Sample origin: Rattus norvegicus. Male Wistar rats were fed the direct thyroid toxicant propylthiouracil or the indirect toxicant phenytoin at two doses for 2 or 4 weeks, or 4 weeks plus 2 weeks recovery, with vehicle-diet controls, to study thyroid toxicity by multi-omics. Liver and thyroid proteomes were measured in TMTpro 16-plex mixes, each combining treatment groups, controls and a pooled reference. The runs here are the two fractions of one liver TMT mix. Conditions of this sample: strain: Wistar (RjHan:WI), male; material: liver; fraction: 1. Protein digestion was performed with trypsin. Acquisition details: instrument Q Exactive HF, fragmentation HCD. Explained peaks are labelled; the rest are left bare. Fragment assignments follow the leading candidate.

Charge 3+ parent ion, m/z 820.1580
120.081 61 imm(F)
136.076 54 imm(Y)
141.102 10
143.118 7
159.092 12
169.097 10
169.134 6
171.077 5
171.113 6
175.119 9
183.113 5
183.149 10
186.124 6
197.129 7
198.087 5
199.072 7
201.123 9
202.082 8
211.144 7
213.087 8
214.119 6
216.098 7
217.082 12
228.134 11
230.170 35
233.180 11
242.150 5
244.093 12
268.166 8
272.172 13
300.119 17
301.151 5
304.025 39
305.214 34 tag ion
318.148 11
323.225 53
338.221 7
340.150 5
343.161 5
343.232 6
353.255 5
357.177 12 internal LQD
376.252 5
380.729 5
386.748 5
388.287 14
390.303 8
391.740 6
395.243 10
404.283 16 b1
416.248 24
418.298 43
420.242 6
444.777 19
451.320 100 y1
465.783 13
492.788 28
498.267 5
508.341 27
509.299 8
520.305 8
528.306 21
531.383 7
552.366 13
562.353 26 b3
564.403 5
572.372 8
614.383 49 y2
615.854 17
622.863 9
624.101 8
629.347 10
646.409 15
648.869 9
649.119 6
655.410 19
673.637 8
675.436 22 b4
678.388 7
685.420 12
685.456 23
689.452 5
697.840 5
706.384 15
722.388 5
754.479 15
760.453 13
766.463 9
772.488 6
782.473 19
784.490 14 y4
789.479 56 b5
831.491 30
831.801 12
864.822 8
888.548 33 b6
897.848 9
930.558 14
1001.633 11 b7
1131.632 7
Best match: [+304.2071]-VSALNVLQDLGLFGLYK[+304.2071], 0.99
Modifications: a TMTpro tag on the N-terminus and a TMTpro tag on K17 | Precursor error: +1.2 ppm | Cleavages seen: 9 of 16 | Protein: Electrogenic aspartate/glutamate antiporter SLC25A12, mitochondrial (Slc25a12, F1LX07) | Residues: 465-481 | Species: Rattus norvegicus | Measured neutral mass: 2457.452 Da | Residues the ladder does not order: S2-A3, Q8-F13, G14-L15